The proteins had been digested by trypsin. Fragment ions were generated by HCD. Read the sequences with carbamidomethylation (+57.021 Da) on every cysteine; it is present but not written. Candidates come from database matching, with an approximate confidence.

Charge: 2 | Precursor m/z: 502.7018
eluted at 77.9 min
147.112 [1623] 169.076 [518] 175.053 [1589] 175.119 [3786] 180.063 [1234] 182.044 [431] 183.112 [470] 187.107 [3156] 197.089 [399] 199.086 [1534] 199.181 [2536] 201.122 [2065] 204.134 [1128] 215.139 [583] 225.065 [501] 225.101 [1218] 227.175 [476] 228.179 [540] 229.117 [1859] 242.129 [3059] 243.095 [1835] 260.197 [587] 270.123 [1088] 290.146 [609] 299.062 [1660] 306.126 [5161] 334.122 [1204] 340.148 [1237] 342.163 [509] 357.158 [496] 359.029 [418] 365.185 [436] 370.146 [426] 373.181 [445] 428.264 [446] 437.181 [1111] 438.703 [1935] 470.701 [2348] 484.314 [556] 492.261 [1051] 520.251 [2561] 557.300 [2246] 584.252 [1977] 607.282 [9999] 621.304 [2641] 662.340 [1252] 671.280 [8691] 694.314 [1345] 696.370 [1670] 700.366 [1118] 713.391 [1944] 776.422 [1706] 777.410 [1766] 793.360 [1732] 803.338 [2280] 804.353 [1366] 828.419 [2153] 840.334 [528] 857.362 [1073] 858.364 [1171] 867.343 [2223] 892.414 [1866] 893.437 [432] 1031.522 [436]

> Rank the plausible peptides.
M(ox)WSFM(ox)DR
Confidence: secure

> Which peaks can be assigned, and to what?
175.12 = y1 | 270.12 = b2-CH4SO | 290.15 = y2 | 306.13 = a2 | 334.12 = b2 | 357.16 = b3-CH4SO | 373.18 = y3-CH4SO | 437.18 = y3 | 470.70 = precursor-CH4SO^2 | 520.25 = y4-CH4SO | 584.25 = y4 | 607.28 = y5-CH4SO | 671.28 = y5 | 793.36 = y6-CH4SO | 840.33 = y6-NH3 | 857.36 = y6 | 858.36 = y6 iso1

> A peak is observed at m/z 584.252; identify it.
The signal at m/z 584.252 is annotated y4: the last 4 residues (FMDR), charge 1+.

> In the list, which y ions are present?
y1, y2, y3, y4, y5 and y6.